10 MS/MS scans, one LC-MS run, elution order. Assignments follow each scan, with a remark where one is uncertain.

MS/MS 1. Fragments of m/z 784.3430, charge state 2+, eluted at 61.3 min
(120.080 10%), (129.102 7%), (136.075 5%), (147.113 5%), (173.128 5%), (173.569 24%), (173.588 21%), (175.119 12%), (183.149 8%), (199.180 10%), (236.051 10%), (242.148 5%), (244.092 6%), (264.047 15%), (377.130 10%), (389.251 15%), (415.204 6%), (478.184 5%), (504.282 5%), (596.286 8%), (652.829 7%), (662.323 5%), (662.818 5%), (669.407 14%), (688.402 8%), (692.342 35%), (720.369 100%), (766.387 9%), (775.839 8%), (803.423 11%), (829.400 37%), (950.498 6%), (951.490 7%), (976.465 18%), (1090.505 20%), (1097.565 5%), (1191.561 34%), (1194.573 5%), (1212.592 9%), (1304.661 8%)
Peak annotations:
120.08,Imm-F
175.12,y1
236.05,a2
264.05,b2
377.13,b3
389.25,y3
415.20,y7^2
478.18,b4
504.28,y4
596.29,y10^2
652.83,y11^2
692.34,y6
775.84,parent-NH3^2
829.40,y7
976.47,y8
1090.51,y9
1191.56,y10
1304.66,y11
Peptide matches:
1) NC(mmts)LTNFHGMDLTR - 99%
Precursor error: -1.7 ppm
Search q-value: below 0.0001

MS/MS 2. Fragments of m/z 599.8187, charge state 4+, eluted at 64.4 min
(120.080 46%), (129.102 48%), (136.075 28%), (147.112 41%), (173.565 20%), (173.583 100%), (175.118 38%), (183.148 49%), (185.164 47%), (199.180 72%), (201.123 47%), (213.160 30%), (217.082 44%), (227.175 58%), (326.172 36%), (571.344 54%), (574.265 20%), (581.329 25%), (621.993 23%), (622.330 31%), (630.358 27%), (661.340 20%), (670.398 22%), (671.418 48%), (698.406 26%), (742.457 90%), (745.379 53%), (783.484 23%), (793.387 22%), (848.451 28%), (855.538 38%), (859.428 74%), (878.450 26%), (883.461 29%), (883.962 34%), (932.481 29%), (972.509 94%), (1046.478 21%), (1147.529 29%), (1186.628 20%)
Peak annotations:
129.10,y1-H2O
147.11,y1
574.27,y11^2
581.33,b5-H2O
698.41,b6
793.39,y15^2
1046.48,y10
1147.53,y11
Peptide matches:
1) EKDILVLPLDLTDTSSHEAATK - 60%

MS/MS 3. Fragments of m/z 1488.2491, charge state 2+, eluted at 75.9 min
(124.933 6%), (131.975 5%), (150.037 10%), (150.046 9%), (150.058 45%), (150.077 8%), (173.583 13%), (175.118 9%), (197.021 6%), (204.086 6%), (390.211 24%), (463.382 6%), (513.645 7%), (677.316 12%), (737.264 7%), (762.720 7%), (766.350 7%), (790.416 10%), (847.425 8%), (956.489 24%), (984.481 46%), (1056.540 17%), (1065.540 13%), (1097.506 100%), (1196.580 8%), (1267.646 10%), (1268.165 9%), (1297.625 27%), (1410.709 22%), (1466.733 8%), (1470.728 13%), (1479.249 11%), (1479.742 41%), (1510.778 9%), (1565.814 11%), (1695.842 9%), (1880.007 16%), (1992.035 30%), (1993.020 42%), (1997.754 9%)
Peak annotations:
175.12,y1
390.21,y3
677.32,b6
766.35,y6
847.43,b8
956.49,a9
984.48,b9
1056.54,y19-NH3^2
1097.51,y9
1196.58,y10
1297.63,y11
1410.71,y12
1466.73,b14
1479.25,parent-H2O^2
1479.74,parent-NH3^2
1565.81,b15
1992.04,y18
Peptide matches:
1) EIAEAYLGHPVTNAVITVPAYFNDSQR - 90%
Precursor error: +0.4 ppm
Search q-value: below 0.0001

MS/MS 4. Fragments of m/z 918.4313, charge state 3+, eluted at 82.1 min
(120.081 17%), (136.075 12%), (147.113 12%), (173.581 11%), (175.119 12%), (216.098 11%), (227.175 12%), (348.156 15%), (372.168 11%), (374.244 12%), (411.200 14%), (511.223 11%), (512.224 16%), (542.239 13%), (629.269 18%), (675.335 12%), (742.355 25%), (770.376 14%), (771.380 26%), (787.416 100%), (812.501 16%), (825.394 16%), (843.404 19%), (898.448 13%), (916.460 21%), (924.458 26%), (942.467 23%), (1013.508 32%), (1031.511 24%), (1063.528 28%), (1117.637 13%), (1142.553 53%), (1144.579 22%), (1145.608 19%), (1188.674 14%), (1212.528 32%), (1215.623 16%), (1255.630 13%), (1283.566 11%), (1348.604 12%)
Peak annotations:
120.08,Imm-F
136.08,Imm-Y
147.11,y1
216.10,int TN
372.17,b3
411.20,int PANQ
542.24,int PANQM
629.27,b5
742.36,b6
771.38,b14^2
787.42,y7
825.39,b7-H2O
843.40,b7
898.45,y8-H2O
916.46,y8
924.46,b8-H2O
942.47,b8
1013.51,b9
1063.53,y9
1142.55,b10
1212.53,y10
1255.63,b11
1283.57,y11
Peptide matches:
1) AYHEQLTVAEITNAC(mmts)FEPANQMVK - 99%
Precursor error: +2.2 ppm
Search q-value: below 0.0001

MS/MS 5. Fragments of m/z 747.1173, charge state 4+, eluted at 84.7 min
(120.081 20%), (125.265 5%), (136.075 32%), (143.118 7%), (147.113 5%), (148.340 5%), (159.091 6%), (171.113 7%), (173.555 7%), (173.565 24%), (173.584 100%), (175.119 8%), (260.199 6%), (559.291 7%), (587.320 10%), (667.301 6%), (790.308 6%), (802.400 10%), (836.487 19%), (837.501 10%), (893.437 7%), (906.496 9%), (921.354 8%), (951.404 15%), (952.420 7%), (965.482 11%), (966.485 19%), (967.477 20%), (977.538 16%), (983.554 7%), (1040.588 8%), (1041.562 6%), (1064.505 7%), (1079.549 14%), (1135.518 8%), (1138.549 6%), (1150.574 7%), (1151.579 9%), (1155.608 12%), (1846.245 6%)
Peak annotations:
136.08,Imm-Y
175.12,y1
587.32,y5
802.40,y7
951.40,y8
1064.51,y9
1135.52,y10
Peptide matches:
1) ADHQPLTEASYVNLPTIALC(mmts)NTDSPLR - 60%

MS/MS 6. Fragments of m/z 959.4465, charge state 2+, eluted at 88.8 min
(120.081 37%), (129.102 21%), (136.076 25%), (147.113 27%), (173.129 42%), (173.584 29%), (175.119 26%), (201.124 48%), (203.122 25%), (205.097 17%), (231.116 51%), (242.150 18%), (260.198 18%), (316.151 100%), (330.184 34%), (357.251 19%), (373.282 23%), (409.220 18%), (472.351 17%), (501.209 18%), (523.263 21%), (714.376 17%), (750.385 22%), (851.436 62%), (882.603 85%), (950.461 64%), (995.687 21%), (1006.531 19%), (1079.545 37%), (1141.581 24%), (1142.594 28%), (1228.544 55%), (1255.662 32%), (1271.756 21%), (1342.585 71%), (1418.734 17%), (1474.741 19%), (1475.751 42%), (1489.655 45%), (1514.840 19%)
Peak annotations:
120.08,Imm-F
136.08,Imm-Y
173.13,a2
175.12,y1
201.12,b2
316.15,b3
409.22,y3
523.26,y4
750.39,y6
851.44,y7
1079.55,y9
1228.54,y10
1342.59,y11
1489.66,y12
Peptide matches:
1) SLDLFNC(mmts)EVTNLNAYR - 99%
Precursor error: +1.2 ppm
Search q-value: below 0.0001
Probably mixed in: MVVLGYINEAIDAGNPLK, 2+, precursor 959.01. Ions: y1 147.11, b2 231.12, y2 260.20, b3 330.18, y3 357.25, y7 714.38, y11 1141.58

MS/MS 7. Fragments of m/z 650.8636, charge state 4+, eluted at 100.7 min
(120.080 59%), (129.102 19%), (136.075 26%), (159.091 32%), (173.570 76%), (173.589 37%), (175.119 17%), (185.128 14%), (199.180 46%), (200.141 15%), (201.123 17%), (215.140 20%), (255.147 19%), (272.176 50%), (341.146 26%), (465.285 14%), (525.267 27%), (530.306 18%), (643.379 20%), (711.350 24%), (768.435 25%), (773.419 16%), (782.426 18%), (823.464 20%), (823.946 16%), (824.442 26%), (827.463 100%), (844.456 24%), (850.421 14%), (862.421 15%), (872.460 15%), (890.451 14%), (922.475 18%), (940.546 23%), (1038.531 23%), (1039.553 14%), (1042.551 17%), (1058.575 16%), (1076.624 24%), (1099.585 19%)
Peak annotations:
129.10,y1-H2O
159.09,Imm-W
272.18,a2
341.15,int PAGD
465.29,int ITIH
525.27,int PAGDAL
530.31,y10-H2O^2
643.38,y6
711.35,b7
768.44,y14^2
823.46,y15-H2O^2
823.95,y15-NH3^2
824.44,y15-NH3^2 M+1
827.46,y8
940.55,y9
1058.58,y20-NH3^2
Peptide matches:
1) WLPAGDALLQMITIHLPSPVTAQK - 90%
Precursor error: +2.2 ppm
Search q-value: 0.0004

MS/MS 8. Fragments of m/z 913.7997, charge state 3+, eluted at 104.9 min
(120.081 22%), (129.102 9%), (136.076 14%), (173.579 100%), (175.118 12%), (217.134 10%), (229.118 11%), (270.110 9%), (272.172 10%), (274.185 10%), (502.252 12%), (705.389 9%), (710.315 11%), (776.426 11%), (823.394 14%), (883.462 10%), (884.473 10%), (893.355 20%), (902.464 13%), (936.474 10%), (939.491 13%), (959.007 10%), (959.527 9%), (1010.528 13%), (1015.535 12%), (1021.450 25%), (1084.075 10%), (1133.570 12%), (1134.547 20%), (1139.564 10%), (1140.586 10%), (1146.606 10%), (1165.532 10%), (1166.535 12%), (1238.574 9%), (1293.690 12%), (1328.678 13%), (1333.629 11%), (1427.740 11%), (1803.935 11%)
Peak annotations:
120.08,Imm-F
175.12,y1
229.12,int EV
274.19,y2
710.32,b6
823.39,b7
893.36,y7
902.46,y15^2
936.47,b8
959.01,y16^2
1015.54,y17^2
1021.45,y8
1084.08,y18^2
1134.55,y9
1146.61,b10
1293.69,b11
1333.63,y11
1803.94,y15
Peptide matches:
1) DNTIEHLLPLFLAQLKDEC(mmts)PEVR - 99%
Precursor error: +0.0 ppm
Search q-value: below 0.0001

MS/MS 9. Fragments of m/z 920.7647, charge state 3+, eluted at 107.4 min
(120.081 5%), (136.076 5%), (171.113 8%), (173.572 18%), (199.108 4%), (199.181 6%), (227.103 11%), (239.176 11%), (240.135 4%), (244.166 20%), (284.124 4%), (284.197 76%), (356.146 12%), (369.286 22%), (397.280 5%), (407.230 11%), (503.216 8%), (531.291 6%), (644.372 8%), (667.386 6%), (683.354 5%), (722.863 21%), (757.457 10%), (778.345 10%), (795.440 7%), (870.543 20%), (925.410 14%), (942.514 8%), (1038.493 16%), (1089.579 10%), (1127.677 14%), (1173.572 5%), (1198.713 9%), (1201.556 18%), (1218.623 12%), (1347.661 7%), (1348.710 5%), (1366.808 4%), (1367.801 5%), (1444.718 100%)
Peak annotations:
531.29,y4
644.37,y5
757.46,y6
870.54,y7
1127.68,y10
1198.71,y11
1366.81,y13
1367.80,y13 M+1
Peptide matches:
1) DC(mmts)VGPEVENAC(mmts)ANPAAGTVILLENLR - 90%
Precursor error: -1.0 ppm
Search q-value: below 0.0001
Probably mixed in: LGLIPEEFFQFLYPK, 2+, precursor 921.00. Ions: b2 171.11, y2 244.17, b3 284.20, b4 397.28, y3 407.23, y5 667.39, y6 795.44, y7 942.51, y8 1089.58, y9 1218.62, y10 1347.66, y11 1444.72

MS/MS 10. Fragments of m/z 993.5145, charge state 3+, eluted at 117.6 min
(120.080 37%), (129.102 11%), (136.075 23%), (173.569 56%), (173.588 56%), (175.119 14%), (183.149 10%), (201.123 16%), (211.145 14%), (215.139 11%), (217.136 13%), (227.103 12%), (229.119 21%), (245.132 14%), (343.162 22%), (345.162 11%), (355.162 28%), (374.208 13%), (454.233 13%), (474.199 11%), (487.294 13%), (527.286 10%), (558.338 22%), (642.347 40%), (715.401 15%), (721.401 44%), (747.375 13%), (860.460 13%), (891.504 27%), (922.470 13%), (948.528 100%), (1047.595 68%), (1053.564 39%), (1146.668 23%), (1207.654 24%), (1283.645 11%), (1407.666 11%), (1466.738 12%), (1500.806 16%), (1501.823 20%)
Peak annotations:
136.08,Imm-Y
175.12,y1
183.15,int PI-CO
201.12,int VE-CO
211.15,int PI
217.14,a2
227.10,int EP
229.12,int VE
245.13,b2
355.16,int PEQ
374.21,int PIY
454.23,int PEQV
487.29,int PIYL
558.34,y5
715.40,int PIYLVE
721.40,y6
747.38,b6
860.46,b7
891.50,y8
948.53,y9
1047.60,y10
1146.67,y11
1500.81,y14
Peptide matches:
1) LMEPIYLVEIQC(mmts)PEQVVGGIYGVLNR - 90%
Precursor error: +3.4 ppm
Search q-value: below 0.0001

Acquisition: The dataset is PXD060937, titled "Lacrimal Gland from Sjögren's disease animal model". The biological material was derived from Mus musculus. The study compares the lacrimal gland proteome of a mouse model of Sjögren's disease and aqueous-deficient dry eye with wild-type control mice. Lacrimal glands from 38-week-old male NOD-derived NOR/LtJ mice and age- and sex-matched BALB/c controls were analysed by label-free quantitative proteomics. Sample details: material: lacrimal gland; strain: NOR/LtJ (NOD-derived); health: Sjögren's disease model (dry eye); time: 38 weeks of age; extract: urea lysate, S-Trap tryptic digest. Proteolysis was carried out with trypsin. Instrument = Orbitrap Fusion ETD; fragmentation = HCD.